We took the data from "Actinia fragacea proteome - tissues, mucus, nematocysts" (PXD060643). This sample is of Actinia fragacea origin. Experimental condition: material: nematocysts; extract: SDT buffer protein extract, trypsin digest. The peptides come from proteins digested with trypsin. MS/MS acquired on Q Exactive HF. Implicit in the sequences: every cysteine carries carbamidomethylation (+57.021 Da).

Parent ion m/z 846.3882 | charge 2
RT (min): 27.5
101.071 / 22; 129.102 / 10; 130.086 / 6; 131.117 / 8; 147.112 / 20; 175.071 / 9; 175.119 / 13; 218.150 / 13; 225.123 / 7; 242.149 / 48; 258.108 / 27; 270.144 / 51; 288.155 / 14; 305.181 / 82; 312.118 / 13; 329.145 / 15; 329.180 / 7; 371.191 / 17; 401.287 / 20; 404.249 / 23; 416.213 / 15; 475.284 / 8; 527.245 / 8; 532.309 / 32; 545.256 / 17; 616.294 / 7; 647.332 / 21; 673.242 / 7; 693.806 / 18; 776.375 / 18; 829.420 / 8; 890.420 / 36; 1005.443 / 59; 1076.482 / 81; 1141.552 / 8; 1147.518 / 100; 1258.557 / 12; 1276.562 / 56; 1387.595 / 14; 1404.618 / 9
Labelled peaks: 147.112 = y1 +K | 218.150 = y2 +A | 305.181 = y3 +S | 404.249 = y4 +V | 475.284 = y5 +A | 532.309 = y6 +G | 647.332 = y7 +D | 776.375 = y8 +E | 890.420 = y9 +N | 1005.443 = y10 +D | 1076.482 = y11 +A | 1147.518 = y12 +A | 1276.562 = y13 +E | 1404.618 = y14 +Q | 175.071 = b2 +SS | 288.155 = b3 +L | 416.213 = b4 +Q | 545.256 = b5 +E | 616.294 = b6 +A | 1387.595 = b14 | 129.102 = y1-H2O | 130.086 = y1-NH3 | 1258.557 = y13-H2O | 693.806 = y14-H2O(2+) | 270.144 = b3-H2O | 527.245 = b5-H2O | 242.149 = internal LQ | 258.108 = internal QE | 329.145 = internal QEA | 329.180 = internal SLQ | 371.191 = internal LQE | 101.071 = Q immonium
Putative peptide: SSLQEAADNEDGAVSAK
Assignment confidence: 0.99
Elemental formula: C67H110N20O31
Calculated monoisotopic mass: 1690.7646 Da
Residues the ladder does not order: none